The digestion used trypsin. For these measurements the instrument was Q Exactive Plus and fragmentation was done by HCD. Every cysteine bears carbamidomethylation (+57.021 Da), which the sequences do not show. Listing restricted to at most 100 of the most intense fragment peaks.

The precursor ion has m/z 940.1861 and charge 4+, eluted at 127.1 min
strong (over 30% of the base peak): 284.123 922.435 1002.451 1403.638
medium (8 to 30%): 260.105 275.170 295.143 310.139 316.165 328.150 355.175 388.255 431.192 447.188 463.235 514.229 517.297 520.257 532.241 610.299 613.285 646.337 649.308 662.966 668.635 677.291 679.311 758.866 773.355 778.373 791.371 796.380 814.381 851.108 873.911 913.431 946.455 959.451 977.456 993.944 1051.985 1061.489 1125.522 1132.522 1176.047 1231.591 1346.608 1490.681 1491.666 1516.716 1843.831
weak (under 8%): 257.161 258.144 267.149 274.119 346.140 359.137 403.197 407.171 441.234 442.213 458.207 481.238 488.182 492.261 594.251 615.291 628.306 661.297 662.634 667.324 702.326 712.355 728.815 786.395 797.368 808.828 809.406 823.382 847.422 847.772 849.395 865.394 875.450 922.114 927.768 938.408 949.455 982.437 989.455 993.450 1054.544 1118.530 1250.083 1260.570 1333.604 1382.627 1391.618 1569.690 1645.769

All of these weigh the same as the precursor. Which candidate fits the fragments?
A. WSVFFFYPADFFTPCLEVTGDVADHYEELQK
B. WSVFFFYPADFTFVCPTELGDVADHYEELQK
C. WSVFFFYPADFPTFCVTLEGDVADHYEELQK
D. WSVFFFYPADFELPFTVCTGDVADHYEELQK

B, sequence WSVFFFYPADFTFVCPTELGDVADHYEELQK. Count the b and y ions that match: 22 for A, 32 for B, 24 for C and 21 for D.

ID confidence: 99%
Peak labels: y2 (275.17), y3 (388.26), y4 (517.30), y5 (646.34), y6 (809.41), y7 (946.46), y7+++ (316.17), y8 (1061.49), y9 (1132.52), y10 (1231.59), y11 (1346.61), y12 (1403.64), y12++ (702.33), y13 (1516.72), y13++ (758.87), y14 (1645.77), y14++ (823.38), y15++ (873.91), y16++ (922.44), y16+++ (615.29), y17++ (1002.45), y17+++ (668.64), y18++ (1051.99), y19++ (1125.52), y20++ (1176.05), y24+++ (927.77), b2 (274.12), b4 (520.26), b5 (667.32), b6 (814.38), b7 (977.46), b10 (1260.57), y2-H2O (257.16), y2-NH3 (258.14), y15-NH3++ (865.39), y16-H2O++ (913.43), y17-H2O++ (993.45), y17-NH3++ (993.94), y23-H2O++ (1333.60), y24-NH3++ (1382.63), b3-H2O (355.18), b5-H2O (649.31), b6-H2O (796.38), b7-H2O (959.45), b12-H2O (1490.68), a4 (492.26), a6 (786.40), a7 (949.46), int. VC (260.11), int. FF-CO (267.15), int. PAD (284.12), int. FF (295.14), int. PTE-H2O (310.14), int. PTE (328.15), int. CPT (359.14), int. FVC (407.17), int. PADF (431.19), int. PTEL (441.23), int. FFF (442.21), int. YPAD (447.19), int. FFY (458.21), int. CPTE (488.18), int. PADFT (532.24), int. PTELGD (613.29), int. PADFTF (679.31)